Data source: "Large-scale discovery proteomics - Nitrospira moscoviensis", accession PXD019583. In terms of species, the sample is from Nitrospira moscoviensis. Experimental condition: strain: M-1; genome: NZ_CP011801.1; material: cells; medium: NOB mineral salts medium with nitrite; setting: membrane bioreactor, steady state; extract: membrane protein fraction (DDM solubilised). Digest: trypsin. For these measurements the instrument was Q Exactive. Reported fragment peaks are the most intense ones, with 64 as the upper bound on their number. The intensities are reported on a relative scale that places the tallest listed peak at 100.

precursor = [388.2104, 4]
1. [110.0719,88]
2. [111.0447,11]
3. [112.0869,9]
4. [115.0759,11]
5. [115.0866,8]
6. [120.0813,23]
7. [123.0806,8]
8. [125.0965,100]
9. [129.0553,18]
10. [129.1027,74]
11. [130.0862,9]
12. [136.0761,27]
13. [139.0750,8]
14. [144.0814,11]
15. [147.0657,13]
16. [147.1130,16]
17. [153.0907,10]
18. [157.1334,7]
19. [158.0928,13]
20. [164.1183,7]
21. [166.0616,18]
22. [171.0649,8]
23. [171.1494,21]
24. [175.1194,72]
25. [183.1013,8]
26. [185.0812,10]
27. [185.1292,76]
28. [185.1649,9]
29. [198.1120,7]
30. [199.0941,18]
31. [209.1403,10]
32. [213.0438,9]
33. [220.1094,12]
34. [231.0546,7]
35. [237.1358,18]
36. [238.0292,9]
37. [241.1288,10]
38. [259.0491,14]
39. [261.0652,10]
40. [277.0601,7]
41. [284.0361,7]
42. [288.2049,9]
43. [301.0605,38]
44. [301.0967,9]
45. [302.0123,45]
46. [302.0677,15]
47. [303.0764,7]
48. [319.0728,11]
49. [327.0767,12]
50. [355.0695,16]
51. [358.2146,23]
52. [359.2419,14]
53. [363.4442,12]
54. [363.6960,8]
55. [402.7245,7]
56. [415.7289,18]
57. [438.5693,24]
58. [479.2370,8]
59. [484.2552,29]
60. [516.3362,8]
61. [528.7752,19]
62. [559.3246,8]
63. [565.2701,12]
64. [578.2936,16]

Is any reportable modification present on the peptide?
None to report.

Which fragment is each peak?
imm(H) 110.0719; imm(R-NH3) 112.0869; y1-NH3 158.0928; y1 175.1194; a2 209.1403; b2 237.1358; y2 288.2049; y6²⁺ 358.2146; y3 359.2419; y12⁴⁺ 363.4442; y12⁴⁺+i 363.6960; y7²⁺ 415.7289; y11³⁺ 438.5693; y12³⁺ 484.2552; y9²⁺ 528.7752; y5 559.3246

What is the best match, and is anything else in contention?
VHTRPEDRAEALR
ID confidence: secure, 99%
Could also be: nothing close